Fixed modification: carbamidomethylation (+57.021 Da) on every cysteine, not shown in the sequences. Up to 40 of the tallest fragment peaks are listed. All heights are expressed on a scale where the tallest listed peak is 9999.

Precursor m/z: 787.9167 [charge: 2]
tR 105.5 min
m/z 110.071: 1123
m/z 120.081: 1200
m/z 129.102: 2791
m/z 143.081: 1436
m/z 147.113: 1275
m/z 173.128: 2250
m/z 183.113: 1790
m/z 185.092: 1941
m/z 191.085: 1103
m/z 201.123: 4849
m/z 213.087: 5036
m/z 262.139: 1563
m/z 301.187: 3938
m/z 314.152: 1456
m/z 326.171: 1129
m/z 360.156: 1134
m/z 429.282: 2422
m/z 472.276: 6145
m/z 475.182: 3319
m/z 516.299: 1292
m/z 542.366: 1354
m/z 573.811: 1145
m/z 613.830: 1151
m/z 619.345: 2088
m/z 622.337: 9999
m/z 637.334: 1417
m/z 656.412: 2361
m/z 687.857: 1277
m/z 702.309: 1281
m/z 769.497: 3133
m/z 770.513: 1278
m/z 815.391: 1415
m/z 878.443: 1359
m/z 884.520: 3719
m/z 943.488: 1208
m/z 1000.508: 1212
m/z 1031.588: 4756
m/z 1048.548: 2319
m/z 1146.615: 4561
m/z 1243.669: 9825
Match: ISMPDFDLNLKGPK (99%)
Mass error: +0.9 ppm | Bond coverage: 11 of 13 | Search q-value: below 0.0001 | Residues whose order the peaks leave open: I1-S2, G12-P13
Peaks accounted for: 120.081 (F immonium); 129.102 (y1-H2O); 147.113 (y1); 173.128 (a2); 183.113 (b2-H2O); 185.092 (internal PD-CO); 201.123 (b2); 213.087 (internal PD); 301.187 (y3); 314.152 (b3-H2O); 360.156 (internal PDF); 429.282 (y4); 475.182 (internal PDFD); 516.299 (y9++); 542.366 (y5); 573.811 (y10++); 613.830 (y11-NH3++); 622.337 (y11++); 656.412 (y6); 687.857 (y12++); 702.309 (internal PDFDLN); 769.497 (y7); 884.520 (y8); 1031.588 (y9); 1146.615 (y10); 1243.669 (y11)

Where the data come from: This sample is of Mus musculus origin. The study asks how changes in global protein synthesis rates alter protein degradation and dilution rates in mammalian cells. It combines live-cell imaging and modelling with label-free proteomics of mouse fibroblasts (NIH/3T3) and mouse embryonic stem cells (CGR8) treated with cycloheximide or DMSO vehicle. The digest was prepared with trypsin. The fragmentation method was HCD, and the measurements were made on Orbitrap Exploris 480.